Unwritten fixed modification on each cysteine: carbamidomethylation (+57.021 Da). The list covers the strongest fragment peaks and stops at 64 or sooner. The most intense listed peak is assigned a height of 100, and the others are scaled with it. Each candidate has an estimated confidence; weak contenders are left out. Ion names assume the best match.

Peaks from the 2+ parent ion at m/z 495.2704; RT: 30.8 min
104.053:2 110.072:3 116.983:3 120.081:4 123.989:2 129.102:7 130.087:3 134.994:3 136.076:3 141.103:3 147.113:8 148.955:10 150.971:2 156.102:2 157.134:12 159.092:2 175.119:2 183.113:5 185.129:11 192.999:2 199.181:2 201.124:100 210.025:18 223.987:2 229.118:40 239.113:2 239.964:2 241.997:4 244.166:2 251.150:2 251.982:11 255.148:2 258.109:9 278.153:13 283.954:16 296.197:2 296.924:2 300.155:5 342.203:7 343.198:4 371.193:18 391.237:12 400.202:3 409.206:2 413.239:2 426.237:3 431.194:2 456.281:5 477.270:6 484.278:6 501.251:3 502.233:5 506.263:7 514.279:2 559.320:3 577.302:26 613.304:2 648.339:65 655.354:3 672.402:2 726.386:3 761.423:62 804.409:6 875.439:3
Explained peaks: [(147.113, "y(1)"), (278.153, "y(2)"), (391.237, "y(3)"), (577.302, "y(5)"), (648.339, "y(6)"), (761.423, "y(7)"), (229.118, "b(2)"), (342.203, "b(3)"), (413.239, "b(4)"), (129.102, "y(1)-H2O"), (130.087, "y(1)-NH3"), (201.124, "a(2)"), (157.134, "internal LA-CO"), (185.129, "internal LA"), (258.109, "internal AGE"), (300.155, "internal GEL"), (371.193, "internal LAGE"), (431.194, "internal GELM"), (104.053, "M immonium")]
Possible peptides:
  DLLAGELMK, very strong
Monoisotopic mass: 988.5263 Da
Mass error: -0.1 ppm
Explained intensity: 69%
Cleavages seen: 6 of 8
Organism: Acanthamoeba castellanii

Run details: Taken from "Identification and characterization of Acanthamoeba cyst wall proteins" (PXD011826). Material from Acanthamoeba castellanii str. Neff was analysed. Recorded for this sample: strain: Neff; material: purified mature cyst walls. Proteolysis was carried out with trypsin.